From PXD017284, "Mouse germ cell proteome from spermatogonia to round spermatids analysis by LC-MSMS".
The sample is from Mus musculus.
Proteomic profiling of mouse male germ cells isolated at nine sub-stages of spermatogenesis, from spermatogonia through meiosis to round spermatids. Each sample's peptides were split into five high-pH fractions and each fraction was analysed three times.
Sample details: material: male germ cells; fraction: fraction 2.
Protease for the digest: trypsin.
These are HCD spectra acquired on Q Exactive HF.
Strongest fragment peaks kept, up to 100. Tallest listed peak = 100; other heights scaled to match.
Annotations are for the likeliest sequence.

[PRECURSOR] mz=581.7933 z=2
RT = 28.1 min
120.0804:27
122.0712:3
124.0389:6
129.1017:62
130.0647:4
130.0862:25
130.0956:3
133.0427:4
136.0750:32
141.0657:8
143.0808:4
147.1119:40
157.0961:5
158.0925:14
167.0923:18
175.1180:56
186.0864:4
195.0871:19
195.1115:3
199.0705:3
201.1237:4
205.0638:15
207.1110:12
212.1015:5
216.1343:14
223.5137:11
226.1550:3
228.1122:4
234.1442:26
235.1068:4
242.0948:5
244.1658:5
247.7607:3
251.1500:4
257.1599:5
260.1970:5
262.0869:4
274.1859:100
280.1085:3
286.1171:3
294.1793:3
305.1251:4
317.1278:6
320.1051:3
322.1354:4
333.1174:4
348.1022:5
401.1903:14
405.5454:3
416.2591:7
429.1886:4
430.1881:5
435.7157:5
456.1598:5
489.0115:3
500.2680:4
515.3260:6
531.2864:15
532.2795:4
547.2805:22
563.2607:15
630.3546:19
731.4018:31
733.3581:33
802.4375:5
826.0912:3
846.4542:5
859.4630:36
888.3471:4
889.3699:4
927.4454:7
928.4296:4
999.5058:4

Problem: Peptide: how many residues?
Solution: It contains 11 residues.

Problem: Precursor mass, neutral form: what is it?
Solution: Mass (neutral) 1161.572 Da, computed as (m/z − 1.00728) × 2.

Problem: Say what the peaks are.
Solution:
175.1180	y1
416.2591	y3
531.2864	y4
630.3546	y5
731.4018	y6
802.4375	y7
859.4630	y8
157.0961	b2
158.0925	y1-NH3
286.1171	b3-H2O
129.1017	a2
262.0869	internal-GM[Oxidation]G

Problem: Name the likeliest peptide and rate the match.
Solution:
1. VGM[Oxidation]GATVDIQR (99%)

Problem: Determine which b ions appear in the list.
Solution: b2.

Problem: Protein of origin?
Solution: Ubiquitin-associated domain-containing protein 2 (Ubac2, Q8R1K1), residues 233 to 243.

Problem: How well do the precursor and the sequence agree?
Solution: Referenced to the computed m/z of 581.7979, the error is -7.9 ppm.